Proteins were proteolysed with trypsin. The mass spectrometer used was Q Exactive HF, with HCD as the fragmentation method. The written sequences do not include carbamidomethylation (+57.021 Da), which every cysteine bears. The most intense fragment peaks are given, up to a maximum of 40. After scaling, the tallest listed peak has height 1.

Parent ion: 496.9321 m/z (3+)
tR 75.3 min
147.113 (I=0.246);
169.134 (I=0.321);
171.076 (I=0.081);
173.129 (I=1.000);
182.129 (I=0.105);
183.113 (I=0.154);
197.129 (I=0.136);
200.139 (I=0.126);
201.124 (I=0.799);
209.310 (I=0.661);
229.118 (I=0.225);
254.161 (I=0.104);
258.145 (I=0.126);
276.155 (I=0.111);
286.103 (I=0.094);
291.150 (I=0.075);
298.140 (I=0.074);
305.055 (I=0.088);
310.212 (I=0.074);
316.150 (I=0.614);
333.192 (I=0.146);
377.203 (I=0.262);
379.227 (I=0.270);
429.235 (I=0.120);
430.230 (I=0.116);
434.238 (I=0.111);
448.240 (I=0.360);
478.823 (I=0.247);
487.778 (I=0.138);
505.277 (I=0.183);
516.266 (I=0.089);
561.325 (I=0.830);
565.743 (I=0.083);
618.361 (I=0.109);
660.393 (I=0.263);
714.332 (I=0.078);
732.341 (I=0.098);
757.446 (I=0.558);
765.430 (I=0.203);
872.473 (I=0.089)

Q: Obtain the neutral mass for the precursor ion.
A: Mass (neutral) 1487.774 Da, computed as (m/z − 1.00728) × 3.

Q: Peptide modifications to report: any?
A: Negative.

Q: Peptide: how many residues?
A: Length: 14 residues.

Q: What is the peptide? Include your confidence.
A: SLDLSTDPVLATEK
Estimated probability: 0.99

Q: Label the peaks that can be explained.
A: y1 (147.11), internal PV-CO (169.13), a2 (173.13), b2-H2O (183.11), internal PV (197.13), b2 (201.12), internal LD (229.12), y2-H2O (258.15), y2 (276.16), b3-H2O (298.14), internal PVL (310.21), b3 (316.15), y3 (377.20), y7++ (379.23), b4 (429.24), y4-H2O (430.23), y4 (448.24), b5 (516.27), y5 (561.33), y6 (660.39), b7-H2O (714.33), b7 (732.34), y7 (757.45), y8 (872.47)